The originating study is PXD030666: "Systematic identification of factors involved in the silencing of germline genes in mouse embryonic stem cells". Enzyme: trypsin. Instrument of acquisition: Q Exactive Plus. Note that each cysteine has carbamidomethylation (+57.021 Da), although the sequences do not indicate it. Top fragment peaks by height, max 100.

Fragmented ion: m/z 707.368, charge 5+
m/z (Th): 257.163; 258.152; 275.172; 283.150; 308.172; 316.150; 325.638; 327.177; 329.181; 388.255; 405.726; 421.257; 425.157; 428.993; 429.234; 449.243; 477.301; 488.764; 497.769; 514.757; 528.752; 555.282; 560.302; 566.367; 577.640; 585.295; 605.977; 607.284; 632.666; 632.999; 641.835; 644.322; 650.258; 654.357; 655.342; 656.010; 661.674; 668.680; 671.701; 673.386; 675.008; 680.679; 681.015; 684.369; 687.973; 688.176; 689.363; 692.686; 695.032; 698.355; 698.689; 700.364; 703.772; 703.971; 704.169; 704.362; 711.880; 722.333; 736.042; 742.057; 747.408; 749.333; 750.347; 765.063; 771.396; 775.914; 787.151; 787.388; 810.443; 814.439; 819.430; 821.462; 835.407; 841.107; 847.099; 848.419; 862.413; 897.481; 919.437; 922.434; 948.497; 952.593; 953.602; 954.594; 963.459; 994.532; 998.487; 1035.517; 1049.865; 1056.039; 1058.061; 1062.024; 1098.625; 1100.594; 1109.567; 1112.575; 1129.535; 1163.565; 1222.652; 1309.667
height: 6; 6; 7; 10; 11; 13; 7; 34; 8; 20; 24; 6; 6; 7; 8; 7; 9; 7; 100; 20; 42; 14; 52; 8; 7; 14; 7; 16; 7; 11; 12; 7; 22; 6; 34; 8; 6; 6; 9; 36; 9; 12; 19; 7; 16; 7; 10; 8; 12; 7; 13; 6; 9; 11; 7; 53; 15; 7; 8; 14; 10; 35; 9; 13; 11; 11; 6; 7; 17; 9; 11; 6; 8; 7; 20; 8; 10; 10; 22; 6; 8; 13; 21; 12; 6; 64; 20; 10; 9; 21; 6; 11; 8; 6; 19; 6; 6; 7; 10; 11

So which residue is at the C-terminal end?
It is lysine (K).

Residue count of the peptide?
33 amino acid residues.

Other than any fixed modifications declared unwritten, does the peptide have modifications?
Reportable modification: yes; phosphorylation on S3.

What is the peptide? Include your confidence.
RTS[Phospho]PQVLGHILKPGTTESGALSLDPSHIGDLQK, 95% or RT[Phospho]SPQVLGHILKPGTTESGALSLDPSHIGDLQK, 5%

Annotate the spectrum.
* 257.163 = y2-H2O
* 258.152 = b2
* 275.172 = y2
* 308.172 = int(LGH)
* 316.150 = int(SLD)
* 325.638 = b5++
* 327.177 = b3-H3PO4
* 329.181 = int(SGAL)
* 388.255 = y3
* 405.726 = y7++
* 421.257 = int(LGHI)
* 425.157 = b3
* 429.234 = int(LSLD)
* 449.243 = y8++
* 488.764 = y9-H2O++
* 497.769 = y9++
* 528.752 = b9++
* 555.282 = y10++
* 560.302 = y5
* 585.295 = b10++
* 607.284 = int(PSHIGD)
* 632.666 = b17+++
* 632.999 = b17+++ isotope
* 641.835 = b11++
* 650.258 = b5
* 655.342 = y12++
* 661.674 = b18+++
* 673.386 = y6
* 680.679 = b19+++
* 681.015 = b19+++ isotope
* 703.772 = prec-H2O^5
* 703.971 = prec-NH3^5
* 704.169 = prec-NH3^5 isotope
* 704.362 = b20+++
* 711.880 = y13++
* 742.057 = b21+++
* 747.408 = y14++
* 749.333 = b6
* 775.914 = y15++
* 810.443 = y7
* 819.430 = y16++
* 821.462 = b8-H3PO4
* 847.099 = b24+++
* 862.413 = b7
* 897.481 = y8
* 919.437 = b8
* 948.497 = b17++
* 994.532 = y9
* 1056.039 = b20++
* 1062.024 = y21++
* 1109.567 = y10
* 1112.575 = b21++
* 1222.652 = y11
* 1309.667 = y12

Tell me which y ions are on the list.
y2, y3, y5, y6, y7, y8, y9, y10, y11, y12, y13, y14, y15, y16 and y21.